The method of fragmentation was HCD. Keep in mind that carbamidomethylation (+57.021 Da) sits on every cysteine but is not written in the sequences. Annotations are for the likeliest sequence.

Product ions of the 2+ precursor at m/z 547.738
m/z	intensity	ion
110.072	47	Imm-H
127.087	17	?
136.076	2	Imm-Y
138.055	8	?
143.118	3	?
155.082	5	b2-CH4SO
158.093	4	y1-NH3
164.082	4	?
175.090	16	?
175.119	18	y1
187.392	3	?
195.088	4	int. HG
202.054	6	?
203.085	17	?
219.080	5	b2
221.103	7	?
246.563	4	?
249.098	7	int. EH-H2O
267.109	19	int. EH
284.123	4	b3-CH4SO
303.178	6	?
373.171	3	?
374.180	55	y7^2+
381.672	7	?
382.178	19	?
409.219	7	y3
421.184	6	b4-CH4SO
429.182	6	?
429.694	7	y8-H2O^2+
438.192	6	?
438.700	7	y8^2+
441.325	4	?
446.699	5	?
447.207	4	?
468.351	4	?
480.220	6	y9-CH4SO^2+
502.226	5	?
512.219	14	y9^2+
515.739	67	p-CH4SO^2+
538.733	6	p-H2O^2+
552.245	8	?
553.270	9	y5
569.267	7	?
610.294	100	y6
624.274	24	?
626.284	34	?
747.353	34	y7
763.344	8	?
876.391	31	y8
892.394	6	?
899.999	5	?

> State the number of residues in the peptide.
Residue count: 10.

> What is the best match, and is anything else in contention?
AM[Oxidation]EHGGSYAR 0.99